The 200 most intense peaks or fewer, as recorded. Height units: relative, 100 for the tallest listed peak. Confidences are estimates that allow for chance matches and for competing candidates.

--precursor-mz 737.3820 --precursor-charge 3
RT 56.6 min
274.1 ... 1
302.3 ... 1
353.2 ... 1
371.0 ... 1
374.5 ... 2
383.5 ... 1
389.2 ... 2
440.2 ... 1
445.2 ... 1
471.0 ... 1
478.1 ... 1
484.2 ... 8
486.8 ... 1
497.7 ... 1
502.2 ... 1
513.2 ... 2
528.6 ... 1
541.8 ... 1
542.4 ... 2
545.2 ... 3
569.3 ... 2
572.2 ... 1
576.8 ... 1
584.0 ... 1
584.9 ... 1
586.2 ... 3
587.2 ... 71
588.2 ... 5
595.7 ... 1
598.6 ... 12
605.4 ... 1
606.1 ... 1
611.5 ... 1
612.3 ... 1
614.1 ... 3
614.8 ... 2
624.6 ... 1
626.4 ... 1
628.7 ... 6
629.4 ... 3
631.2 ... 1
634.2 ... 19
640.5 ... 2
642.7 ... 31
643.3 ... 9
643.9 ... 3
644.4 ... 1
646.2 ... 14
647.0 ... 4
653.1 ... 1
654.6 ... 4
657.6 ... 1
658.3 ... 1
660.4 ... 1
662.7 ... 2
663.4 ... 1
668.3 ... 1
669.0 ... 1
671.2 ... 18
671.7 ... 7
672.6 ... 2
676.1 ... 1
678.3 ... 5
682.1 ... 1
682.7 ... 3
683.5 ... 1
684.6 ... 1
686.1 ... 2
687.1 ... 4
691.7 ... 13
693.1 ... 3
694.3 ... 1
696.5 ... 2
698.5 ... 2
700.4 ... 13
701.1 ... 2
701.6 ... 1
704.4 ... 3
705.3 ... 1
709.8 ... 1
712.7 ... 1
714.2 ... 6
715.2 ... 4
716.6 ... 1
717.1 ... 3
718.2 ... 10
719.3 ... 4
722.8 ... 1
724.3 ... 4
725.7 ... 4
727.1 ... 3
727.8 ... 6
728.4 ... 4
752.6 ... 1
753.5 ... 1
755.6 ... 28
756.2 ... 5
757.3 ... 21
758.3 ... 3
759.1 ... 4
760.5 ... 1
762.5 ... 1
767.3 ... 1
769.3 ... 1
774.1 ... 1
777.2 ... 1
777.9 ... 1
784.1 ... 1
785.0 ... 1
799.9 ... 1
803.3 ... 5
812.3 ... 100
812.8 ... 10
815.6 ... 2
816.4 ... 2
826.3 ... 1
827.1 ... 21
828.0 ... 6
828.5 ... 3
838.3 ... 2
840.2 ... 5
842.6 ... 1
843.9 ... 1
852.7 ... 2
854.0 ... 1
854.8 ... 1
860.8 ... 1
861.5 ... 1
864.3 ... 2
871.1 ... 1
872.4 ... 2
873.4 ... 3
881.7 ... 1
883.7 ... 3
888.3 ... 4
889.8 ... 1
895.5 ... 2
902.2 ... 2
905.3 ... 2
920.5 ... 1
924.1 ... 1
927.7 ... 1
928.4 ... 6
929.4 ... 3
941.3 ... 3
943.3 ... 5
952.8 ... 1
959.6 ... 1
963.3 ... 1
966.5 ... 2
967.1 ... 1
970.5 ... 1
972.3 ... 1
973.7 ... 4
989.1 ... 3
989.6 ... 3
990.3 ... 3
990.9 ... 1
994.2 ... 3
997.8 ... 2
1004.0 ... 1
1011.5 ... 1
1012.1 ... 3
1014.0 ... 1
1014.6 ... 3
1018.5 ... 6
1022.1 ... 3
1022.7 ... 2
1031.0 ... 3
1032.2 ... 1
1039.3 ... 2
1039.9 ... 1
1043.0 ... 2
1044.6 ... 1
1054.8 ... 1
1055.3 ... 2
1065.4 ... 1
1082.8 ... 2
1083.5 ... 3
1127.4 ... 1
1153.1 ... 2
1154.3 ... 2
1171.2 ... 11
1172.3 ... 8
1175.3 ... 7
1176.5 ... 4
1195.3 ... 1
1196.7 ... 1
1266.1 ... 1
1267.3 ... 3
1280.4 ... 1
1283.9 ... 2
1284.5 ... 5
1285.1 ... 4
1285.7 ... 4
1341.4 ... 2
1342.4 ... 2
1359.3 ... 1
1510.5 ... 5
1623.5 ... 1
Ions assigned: 587.2 = y(5)+, 700.4 = y(6)+, 757.3 = y(7)+, 828.5 = y(8)+, 943.3 = y(9)+, 1014.6 = y(10)+, 484.2 = b(5)+, 840.2 = b(9)+, 941.3 = b(10)+, 1083.5 = b(12)+, 598.6 = b(13)++, 634.2 = b(14)++, 691.7 = b(15)++, 755.6 = b(17)++, 812.3 = b(18)++, 1018.5 = b(22)++, 718.2 = b(16)-H2O++, 588.2 = y(5)+ isotope, 758.3 = y(7)+ isotope
Possible peptides:
1. DPSALVDAATAALADAGLPTDVR (near certain)
Modifications: none; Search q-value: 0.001; Species: Halobacterium salinarum; Stretches of unproven order: D1-L5, V6-A9, P19-V22

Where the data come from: Species listed for the study: Halobacterium salinarum and Homo sapiens. The peptides come from proteins digested with trypsin. Mass spectrometer LTQ Orbitrap, fragmentation CID. The fragment scans are low resolution (about ±0.5 m/z).